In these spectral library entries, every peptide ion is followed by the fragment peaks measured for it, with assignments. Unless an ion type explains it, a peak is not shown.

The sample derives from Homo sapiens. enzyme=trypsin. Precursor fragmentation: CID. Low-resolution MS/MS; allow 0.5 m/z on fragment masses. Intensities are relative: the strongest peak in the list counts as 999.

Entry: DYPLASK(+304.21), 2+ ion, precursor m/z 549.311
Peak: 376.10, Intensity: 23 "b3"
Peak: 401.24, Intensity: 52 "y5-H2O²⁺"
Peak: 410.24, Intensity: 999 "y5²⁺"
Peak: 451.30, Intensity: 187 "y1"
Peak: 452.31, Intensity: 24 "y1 M+1"
Peak: 489.23, Intensity: 70 "b4"
Peak: 538.32, Intensity: 390 "y2"
Peak: 540.28, Intensity: 156 "prec-H2O²⁺"
Peak: 542.23, Intensity: 20 "b5-H2O"
Peak: 560.20, Intensity: 202 "b5"
Peak: 561.22, Intensity: 26 "b5 M+1"
Peak: 609.37, Intensity: 140 "y3"
Peak: 610.37, Intensity: 20 "y3 M+1"
Peak: 629.25, Intensity: 21 "b6-H2O"
Peak: 647.25, Intensity: 126 "b6"
Peak: 722.41, Intensity: 20 "y4"
Confidence: 99%

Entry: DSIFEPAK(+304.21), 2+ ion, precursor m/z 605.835
Peak: 298.13, Intensity: 41 "b3-H2O"
Peak: 316.14, Intensity: 27 "b3"
Peak: 448.20, Intensity: 55 "y5²⁺"
Peak: 451.31, Intensity: 89 "y1"
Peak: 452.28, Intensity: 20 "y1 M+1"
Peak: 463.26, Intensity: 57 "b4"
Peak: 522.39, Intensity: 30 "y2"
Peak: 564.30, Intensity: 44 "a5"
Peak: 574.23, Intensity: 187 "b5-H2O"
Peak: 575.22, Intensity: 29 "b5-H2O M+1"
Peak: 592.23, Intensity: 491 "b5"
Peak: 593.21, Intensity: 58 "b5 M+1"
Peak: 596.74, Intensity: 102 "prec-H2O²⁺"
Peak: 619.40, Intensity: 999 "y3"
Peak: 620.41, Intensity: 136 "y3 M+1"
Peak: 748.47, Intensity: 104 "y4"
Peak: 749.35, Intensity: 15 "y4 M+1"
Peak: 760.35, Intensity: 48 "b7"
Peak: 895.50, Intensity: 47 "y5"
Confidence: 99%